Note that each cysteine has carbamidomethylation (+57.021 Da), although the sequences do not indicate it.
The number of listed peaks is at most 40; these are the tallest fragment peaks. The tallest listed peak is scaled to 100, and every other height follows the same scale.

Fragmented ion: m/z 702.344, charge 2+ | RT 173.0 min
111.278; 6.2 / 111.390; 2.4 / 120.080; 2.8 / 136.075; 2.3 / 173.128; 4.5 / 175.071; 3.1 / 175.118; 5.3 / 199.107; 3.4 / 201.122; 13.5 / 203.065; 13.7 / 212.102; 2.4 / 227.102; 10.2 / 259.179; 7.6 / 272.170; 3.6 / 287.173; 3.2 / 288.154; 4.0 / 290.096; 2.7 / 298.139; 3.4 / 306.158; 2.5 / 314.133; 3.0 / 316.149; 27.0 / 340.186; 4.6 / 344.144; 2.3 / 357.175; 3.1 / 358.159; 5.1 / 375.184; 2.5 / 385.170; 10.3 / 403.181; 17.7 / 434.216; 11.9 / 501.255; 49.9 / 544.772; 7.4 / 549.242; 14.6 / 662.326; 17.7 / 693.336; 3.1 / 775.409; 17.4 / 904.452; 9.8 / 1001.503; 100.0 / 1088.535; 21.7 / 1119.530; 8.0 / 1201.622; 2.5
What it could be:
1) SDLSPELLDQMR (99%)
Modifications: none
Chemical formula: C58H98N16O22S
Theoretical neutral mass: 1402.6762 Da
Share of listed intensity explained: 89%
Residues whose order the peaks leave open: S1-D2
Peaks accounted for: {"y1": 175.12, "y2": 306.16, "y3": 434.22, "y4": 549.24, "y5": 662.33, "y6": 775.41, "y7": 904.45, "y8": 1001.50, "y8++": 501.26, "y9": 1088.54, "y9++": 544.77, "y10": 1201.62, "b2": 203.07, "b3": 316.15, "b4": 403.18, "b3-H2O": 298.14, "b4-H2O": 385.17, "a2": 175.07, "a3": 288.15, "a4": 375.18, "parent-H2O++": 693.34, "int LS-CO": 173.13, "int PE-CO": 199.11, "int LS": 201.12, "int PE": 227.10, "int SPE": 314.13, "int PEL": 340.19, "int LDQ": 357.18}

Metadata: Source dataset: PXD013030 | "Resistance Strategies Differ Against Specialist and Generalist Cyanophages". Digestion: trypsin. The spectra come from Q Exactive, and fragmentation was by HCD.